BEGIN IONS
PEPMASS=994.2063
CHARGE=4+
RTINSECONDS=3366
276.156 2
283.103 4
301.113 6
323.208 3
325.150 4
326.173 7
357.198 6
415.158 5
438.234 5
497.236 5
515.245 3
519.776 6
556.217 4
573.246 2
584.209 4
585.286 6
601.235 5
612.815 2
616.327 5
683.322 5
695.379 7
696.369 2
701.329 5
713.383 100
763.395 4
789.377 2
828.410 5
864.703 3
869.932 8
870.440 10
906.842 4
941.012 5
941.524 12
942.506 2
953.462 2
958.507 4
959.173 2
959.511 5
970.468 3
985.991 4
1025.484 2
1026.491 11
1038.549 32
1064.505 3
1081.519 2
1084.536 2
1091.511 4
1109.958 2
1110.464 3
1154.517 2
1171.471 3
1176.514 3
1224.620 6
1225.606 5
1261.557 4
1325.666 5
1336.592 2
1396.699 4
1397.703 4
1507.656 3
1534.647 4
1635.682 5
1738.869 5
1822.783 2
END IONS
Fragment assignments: 276.156 y2+, 616.327 y5+, 713.383 y6+, 357.198 y6++, 828.410 y7+, 1038.549 y9+, 519.776 y9++, 1224.620 y10+, 612.815 y10++, 1325.666 y11+, 1396.699 y12+, 1738.869 y16+, 869.932 y16++, 1091.511 y29+++, 301.113 b3+, 415.158 b4+, 601.235 b5+, 695.379 y6-H2O+, 283.103 b3-H2O+, 584.209 b5-NH3+, 1109.958 b19-NH3++, 323.208 int(PPK), 326.173 int(PLD), 438.234 int(DPPK), 515.245 int(PGSTAT), 870.440 y16++ iso1, 1110.464 b19-NH3++ iso1, 1397.703 y12+ iso1
Leading candidate: DGQNWTSLYTHVDDC(cam)SLNEPGSTATWPLDPPKDEK
Estimated confidence: 90%
Close rivals: n/a
PTMs: carbamidomethylation on C15
Chemical formula: C172H253N45O62S
Precursor error: +5.3 ppm
Explained intensity: 66%
Cleavages seen: 13 of 34
Protein: E3 ubiquitin-protein ligase HECTD1 (HECTD1, Q9ULT8)
Position in protein: 1173-1207
Protein's organism: Homo sapiens
Measured neutral mass: 3972.796 Da
Residues the ladder does not order: D1-Q3, S7-E19, P20-T23, P27-L28, P31-D33, E34-K35

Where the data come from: The sample was taken from Homo sapiens. Conditions of this sample: strain: HEK293T; material: cells; treatment: paclitaxel (mitotic arrest); time: mitosis; medium: DMEM with 10% fetal bovine serum; extract: anti-FLAG immunoprecipitation, in-gel digest. Proteolysis: trypsin. The mass spectrometer used was Q Exactive HF, with HCD as the fragmentation method.